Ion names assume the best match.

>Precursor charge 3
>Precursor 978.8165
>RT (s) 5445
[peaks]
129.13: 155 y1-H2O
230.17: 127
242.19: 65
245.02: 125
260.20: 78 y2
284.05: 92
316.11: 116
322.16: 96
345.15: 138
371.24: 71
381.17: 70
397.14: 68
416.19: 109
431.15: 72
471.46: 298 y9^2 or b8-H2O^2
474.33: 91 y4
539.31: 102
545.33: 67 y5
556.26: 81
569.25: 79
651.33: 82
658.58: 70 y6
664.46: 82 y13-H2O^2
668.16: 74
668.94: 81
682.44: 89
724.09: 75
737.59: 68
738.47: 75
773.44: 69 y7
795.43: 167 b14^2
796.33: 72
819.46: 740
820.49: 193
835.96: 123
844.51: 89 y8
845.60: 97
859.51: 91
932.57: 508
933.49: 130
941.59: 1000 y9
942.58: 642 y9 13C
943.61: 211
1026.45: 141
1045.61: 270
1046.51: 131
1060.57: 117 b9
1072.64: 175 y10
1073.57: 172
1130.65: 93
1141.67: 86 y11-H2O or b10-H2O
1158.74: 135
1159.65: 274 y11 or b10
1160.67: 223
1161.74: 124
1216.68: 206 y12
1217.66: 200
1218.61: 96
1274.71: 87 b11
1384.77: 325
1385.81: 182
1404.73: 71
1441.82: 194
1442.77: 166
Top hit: LKLEQDMTTVDEADEGSMPADIATLLK
Certainty: 99%
Precursor mass error: +0.9 ppm
Share of listed intensity explained: 36%
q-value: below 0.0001
Taxon: Mus musculus
Neutral mass: 2933.428 Da
Residues whose order the peaks leave open: L1-T9, V10-D11, E12-D14, G16-S17, T24-L25, L26-K27

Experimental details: Material from Mus musculus was analysed. enzyme=trypsin. How were the spectra acquired? On Orbitrap Fusion, using HCD. Low-resolution MS/MS; allow 0.5 m/z on fragment masses.